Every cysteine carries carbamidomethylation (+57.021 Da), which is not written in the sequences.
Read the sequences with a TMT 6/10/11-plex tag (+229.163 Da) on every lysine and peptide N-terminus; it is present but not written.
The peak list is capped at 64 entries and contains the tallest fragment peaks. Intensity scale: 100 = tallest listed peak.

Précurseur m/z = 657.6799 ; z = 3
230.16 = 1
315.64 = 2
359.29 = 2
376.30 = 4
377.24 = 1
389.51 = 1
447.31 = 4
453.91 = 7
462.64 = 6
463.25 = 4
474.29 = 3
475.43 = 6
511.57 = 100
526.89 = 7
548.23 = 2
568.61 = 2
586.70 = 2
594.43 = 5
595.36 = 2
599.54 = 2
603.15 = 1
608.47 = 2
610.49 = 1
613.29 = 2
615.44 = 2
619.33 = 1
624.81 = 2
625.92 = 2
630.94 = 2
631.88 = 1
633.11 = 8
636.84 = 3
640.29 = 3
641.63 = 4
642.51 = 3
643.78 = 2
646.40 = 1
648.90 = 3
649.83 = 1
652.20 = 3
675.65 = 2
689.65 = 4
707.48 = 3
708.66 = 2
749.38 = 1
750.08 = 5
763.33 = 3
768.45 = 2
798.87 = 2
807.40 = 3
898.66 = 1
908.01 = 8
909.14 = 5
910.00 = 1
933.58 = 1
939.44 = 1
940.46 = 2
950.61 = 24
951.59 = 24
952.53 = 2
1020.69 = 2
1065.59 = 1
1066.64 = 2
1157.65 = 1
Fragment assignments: y1 at 376.30 | y1 isotope at 377.24 | y2 at 447.31 | b5²⁺ at 453.91 | b2 at 474.29 | b6²⁺ at 511.57 | y3 at 594.43 | y3 isotope at 595.36 | y4 at 707.48 | y11²⁺ at 807.40 | y6 at 950.61 | y7 at 1065.59
Peptide call: EDRFEN[+0.9840]NELFAK 0.85; or EDRFENN[+0.9840]ELFAK 0.10
Modifications: deamidation on N6
Molecular formula: C82[13C]8H137N19[15N]2O28
Precursor error: +1.4 ppm
Bonds covered: 8 of 11
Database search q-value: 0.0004
Protein's organism: Homo sapiens
Observed mass: 1970.018 Da
Residues the ladder does not order: R3-E5, N7-E8

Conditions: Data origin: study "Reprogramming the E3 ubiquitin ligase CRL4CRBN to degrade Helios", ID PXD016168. Material from Homo sapiens was analysed. Experimental condition: run type: fraction series; strain: Jurkat; material: cells; health: T-cell acute lymphoblastic leukemia cell line; time: 4 hours; tmt channels: vehicle (DMSO) x3, ALV1 1 µM, ALV2 1 µM; fraction: 22. Enzyme used for proteolysis: trypsin. Tandem mass spectra were obtained on Orbitrap Fusion Lumos by means of CID fragmentation. The fragment scans are low resolution (about ±0.5 m/z).